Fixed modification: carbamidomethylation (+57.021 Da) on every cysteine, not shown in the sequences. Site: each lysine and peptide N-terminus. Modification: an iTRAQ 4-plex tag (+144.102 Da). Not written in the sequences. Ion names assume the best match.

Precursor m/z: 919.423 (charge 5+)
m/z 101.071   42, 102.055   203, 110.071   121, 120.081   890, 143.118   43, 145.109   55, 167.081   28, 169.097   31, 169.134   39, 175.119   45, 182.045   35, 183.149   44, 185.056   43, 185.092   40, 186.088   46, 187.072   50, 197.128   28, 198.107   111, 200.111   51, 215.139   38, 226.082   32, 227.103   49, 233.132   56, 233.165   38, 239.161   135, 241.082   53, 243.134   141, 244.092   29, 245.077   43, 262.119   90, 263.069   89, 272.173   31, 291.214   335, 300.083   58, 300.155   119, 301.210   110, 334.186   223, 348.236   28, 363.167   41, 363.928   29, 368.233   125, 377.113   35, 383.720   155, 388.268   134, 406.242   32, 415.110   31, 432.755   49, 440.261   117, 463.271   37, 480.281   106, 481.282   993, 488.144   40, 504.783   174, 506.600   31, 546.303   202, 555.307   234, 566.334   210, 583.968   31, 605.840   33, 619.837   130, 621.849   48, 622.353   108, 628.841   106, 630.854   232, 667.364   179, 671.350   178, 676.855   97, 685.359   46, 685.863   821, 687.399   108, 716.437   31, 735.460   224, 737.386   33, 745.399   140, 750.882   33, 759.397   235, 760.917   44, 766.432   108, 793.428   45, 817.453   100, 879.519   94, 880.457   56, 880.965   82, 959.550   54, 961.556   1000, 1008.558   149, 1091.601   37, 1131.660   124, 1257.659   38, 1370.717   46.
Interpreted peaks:
291.214: y1
406.242: y2
735.460: y4
368.233: y4^2
432.755: y5^2
961.556: y6
481.282: y6^2
1131.660: y8
566.334: y8^2
630.854: y9^2
687.399: y10^2
760.917: y11^2
583.968: y13^3
301.210: b1
667.364: b5
334.186: b5^2
766.432: b6
383.720: b6^2
879.519: b7
440.261: b7^2
1008.558: b8
504.783: b8^2
555.307: b9^2
628.841: b10^2
1370.717: b11
685.863: b11^2
759.397: b12^2
880.457: b14^2
621.849: y9-18^2
1091.601: b9-18
546.303: b9-18^2
619.837: b10-18^2
676.855: b11-18^2
750.882: b12-17^2
186.088: internal NA
187.072: internal AD
215.139: internal LE-28
226.082: internal EN-18
227.103: internal PE
243.134: internal LE
244.092: internal EN
245.077: internal DE
262.119: internal FN
263.069: internal DM[Oxidation]
300.155: internal IEG
363.167: internal TFN
377.113: internal NDM[Oxidation]
671.350: internal PEGKD
102.055: imm E
120.081: imm F
145.109: tag ion
880.965: b14^2 13C
Proposed sequence: RPPGDVLETFNFLENADDS[Phospho]DEEENDM[Oxidation]IEGIPEGKDK
Posterior probability: 99%
Mods: phosphorylation on S19 and oxidation on M26 | Calculated mass: 4592.0791 Da | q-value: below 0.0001 | Protein: Striatin-3 (Strn3, Q9ERG2) | Position in protein: 239-274 | Species: Mus musculus | Observed mass: 4592.079 Da | Order not shown by the fragments: P2-D5, L13-E14, N15-E23, N24-D25, G29-I30, G33-K34

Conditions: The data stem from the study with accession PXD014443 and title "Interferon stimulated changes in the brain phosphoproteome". The sample originates from Mus musculus. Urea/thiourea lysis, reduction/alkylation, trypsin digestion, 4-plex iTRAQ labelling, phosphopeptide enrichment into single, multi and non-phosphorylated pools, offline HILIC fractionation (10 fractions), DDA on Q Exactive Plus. Sample conditions: material: primary astrocytes; extract: singly phosphorylated peptides; fraction: 2. enzyme=trypsin.